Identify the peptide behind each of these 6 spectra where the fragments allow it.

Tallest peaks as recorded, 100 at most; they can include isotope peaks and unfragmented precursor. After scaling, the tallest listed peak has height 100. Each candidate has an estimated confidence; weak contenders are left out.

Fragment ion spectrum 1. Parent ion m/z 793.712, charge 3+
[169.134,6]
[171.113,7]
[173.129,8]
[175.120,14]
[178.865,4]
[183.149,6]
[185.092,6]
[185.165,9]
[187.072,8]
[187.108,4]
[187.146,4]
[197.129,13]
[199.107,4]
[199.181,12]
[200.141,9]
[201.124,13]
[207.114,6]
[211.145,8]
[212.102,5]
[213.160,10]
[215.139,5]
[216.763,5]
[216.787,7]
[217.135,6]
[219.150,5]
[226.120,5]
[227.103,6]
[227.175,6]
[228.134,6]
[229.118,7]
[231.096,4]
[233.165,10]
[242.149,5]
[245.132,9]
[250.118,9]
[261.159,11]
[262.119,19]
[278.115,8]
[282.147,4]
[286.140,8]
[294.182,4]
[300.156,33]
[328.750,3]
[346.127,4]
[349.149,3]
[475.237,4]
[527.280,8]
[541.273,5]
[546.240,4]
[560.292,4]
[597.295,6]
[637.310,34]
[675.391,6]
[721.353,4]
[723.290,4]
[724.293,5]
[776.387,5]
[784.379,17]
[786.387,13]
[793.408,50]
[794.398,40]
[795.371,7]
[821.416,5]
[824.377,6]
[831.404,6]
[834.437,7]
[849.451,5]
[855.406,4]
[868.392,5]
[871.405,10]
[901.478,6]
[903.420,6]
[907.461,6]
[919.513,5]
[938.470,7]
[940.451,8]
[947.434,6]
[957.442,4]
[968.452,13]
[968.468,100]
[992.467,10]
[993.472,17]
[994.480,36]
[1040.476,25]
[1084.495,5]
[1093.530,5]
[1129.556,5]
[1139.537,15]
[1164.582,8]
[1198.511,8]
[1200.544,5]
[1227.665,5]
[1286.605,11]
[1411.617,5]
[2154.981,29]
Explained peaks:
175.120	y1 +R
637.310	y5
784.379	y6 +F
871.405	y7 +S
968.468	y8 +P
1198.511	y10 +DD
262.119	b2 +FN
831.404	b6
968.452	b7 +H
541.273	b8++ +I
993.472	b16++
Assignment: FNVFHWHIVDDPSFPFMSR picked at isotope +1
Certainty: firm, 99%

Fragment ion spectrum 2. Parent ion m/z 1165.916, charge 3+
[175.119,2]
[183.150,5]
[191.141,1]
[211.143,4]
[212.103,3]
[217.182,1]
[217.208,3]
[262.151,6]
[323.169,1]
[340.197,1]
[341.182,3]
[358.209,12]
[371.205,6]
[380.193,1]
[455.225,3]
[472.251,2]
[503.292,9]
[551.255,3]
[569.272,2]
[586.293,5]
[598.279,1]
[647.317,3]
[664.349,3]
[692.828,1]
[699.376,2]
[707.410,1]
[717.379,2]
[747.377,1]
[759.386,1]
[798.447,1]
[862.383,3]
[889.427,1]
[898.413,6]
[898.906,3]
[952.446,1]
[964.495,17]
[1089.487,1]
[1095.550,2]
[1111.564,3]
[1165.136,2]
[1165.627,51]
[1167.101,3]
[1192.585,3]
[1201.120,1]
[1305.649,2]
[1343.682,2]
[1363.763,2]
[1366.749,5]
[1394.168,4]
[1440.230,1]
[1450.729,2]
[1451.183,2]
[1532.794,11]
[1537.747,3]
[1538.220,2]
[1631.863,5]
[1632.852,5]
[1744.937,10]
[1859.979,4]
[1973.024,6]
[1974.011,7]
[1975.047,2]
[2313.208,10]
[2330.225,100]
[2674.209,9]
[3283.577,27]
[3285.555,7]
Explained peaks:
175.119	y1 +R
503.292	y5
747.377	y7 +ED
862.383	y8 +D
898.413	y16++
2674.209	y23
1394.168	y24++ +L
1450.729	y25++ +L
3283.577	y29
211.143	b2 +IP
707.410	b7
183.150	a2
380.193	int(PPNA)
898.906	y16++ isotope
Assignment: IPPNATLLFQVELFDFRGEDITDDEDGGITR picked at isotope +2
Certainty: good, 90%

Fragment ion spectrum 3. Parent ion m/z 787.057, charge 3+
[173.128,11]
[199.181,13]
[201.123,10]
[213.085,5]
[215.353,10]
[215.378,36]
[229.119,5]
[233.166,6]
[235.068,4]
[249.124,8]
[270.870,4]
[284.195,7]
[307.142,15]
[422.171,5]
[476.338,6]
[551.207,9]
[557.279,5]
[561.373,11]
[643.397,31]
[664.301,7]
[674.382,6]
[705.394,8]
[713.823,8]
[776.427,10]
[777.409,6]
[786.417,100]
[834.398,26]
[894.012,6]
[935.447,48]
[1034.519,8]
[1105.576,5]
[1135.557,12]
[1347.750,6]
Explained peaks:
307.142	y2 +C(cam)K
422.171	y3 +D
551.207	y4 +E
664.301	y5 +I
834.398	y7 +GL
935.447	y8 +T
1034.519	y9 +V
1135.557	y10 +T
284.195	int(GLI)
Assignment: ASFANILETEFTVTGLIEDC(cam)K picked at isotope +1
Certainty: good, 90%

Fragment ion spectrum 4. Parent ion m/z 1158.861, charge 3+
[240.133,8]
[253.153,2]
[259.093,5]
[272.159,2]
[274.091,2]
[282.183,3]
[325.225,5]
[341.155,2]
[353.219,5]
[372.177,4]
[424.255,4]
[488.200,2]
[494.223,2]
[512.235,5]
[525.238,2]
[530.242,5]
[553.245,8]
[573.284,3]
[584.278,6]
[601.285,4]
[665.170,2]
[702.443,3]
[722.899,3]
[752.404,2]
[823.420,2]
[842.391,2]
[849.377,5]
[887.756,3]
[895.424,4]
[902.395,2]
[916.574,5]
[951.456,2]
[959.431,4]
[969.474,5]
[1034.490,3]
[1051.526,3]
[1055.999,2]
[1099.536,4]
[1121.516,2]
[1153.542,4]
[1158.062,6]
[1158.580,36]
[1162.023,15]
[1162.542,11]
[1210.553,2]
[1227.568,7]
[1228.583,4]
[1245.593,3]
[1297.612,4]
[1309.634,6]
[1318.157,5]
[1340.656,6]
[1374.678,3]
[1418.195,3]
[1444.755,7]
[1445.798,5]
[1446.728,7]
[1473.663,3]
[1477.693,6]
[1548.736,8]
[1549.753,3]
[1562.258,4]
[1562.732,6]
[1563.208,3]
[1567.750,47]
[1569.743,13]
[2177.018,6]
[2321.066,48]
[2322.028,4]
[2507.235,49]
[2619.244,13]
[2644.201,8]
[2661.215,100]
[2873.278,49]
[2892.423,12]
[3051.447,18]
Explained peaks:
895.424	y8
1051.526	y9 +R
2321.066	y20
2661.215	y23 +PGW
2873.278	y25 +PD
259.093	b2 +EE
372.177	b3 +L
530.242	b5 +SA
601.285	b6 +A
1034.490	y9-NH3
2644.201	y23-NH3
512.235	b5-H2O
573.284	a6
240.133	int(AAP)
272.159	int(LSA)
553.245	int(PDPGW)
Assignment: EELSAAPDPGWPDC(cam)FNSGVFVFRPSNETYGK picked at isotope +1
Certainty: good, 90%

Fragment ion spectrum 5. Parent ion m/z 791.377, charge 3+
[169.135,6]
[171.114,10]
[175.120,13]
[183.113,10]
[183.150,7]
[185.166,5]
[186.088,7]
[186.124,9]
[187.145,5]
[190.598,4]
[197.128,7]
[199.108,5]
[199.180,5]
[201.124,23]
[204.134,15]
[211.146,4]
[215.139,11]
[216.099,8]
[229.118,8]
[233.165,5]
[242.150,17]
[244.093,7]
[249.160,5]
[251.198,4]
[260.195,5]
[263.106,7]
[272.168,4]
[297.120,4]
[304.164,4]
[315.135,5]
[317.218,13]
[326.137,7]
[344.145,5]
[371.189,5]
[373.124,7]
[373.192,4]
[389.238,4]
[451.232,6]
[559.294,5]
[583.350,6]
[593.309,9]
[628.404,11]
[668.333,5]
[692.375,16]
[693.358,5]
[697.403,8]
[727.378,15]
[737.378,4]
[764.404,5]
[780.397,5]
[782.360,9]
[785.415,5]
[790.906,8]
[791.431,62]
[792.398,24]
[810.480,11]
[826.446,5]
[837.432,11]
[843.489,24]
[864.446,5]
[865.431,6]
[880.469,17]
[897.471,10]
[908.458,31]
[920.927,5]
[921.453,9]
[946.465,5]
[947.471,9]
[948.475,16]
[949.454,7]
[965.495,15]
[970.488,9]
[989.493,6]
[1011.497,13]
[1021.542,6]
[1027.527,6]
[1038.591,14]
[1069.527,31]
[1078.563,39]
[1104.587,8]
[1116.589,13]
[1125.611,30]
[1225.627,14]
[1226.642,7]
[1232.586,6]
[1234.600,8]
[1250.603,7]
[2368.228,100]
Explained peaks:
175.120	y1 +R
304.164	y2 +E
451.232	y3 +F
727.378	y5 +YL
826.446	y6 +V
897.471	y7 +A
1069.527	y9 +GD
1232.586	y10 +Y
593.309	b5
692.375	b6 +V
1011.497	b9 +FGD
880.469	y7-NH3
Assignment: HVEVQVFGDQ(deam)YGDAVYLFER
Certainty: fair, 75%
Could also be: HVEVQVFGDQYGDAVYLFER picked at isotope +1 - speculative, 15%

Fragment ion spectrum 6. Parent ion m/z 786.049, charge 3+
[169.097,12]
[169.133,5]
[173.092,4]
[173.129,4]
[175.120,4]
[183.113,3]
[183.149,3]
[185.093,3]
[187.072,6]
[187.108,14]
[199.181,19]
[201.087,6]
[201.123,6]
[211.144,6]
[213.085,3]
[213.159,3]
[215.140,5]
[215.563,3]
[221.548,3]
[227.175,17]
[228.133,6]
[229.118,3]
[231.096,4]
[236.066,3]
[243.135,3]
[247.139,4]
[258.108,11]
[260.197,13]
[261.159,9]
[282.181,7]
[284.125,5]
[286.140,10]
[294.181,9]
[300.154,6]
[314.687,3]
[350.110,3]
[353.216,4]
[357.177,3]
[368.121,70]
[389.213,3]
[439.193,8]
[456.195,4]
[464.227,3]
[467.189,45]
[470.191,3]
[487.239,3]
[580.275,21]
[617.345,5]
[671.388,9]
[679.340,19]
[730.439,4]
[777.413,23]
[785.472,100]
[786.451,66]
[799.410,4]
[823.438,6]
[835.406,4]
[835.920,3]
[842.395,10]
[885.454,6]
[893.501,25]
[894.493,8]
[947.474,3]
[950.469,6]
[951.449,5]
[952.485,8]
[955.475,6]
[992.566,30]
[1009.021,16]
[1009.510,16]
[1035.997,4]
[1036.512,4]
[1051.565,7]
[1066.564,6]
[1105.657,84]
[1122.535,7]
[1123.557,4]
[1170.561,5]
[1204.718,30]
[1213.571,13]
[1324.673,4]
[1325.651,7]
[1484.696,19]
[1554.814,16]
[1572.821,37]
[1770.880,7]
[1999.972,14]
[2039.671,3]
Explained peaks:
294.181	y2 +FK
823.438	y6
952.485	y7 +E
1051.565	y8 +V
1324.673	y10 +C(cam)L
1484.696	y11 +C(cam)
799.410	y12++ +L
885.454	y14++ +TA
1999.972	y16 +TE
1035.997	y17++ +A
286.140	b3 +VGE
357.177	b4 +A
Assignment: VGEATETALC(cam)C(cam)LVEK(cam)MNVFK
Certainty: speculative, 20%
Could also be: VGEATETALC(cam)C(cam)LVEKM(cam)NVFK - speculative, 20%; anything else - tentative, 60%

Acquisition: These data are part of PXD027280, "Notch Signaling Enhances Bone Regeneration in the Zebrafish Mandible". The sample comes from Danio rerio. Enzymatic digestion was performed using trypsin. Spectra were acquired on Q Exactive HF. Charge deconvolution was applied to those fragments whose charge was readable.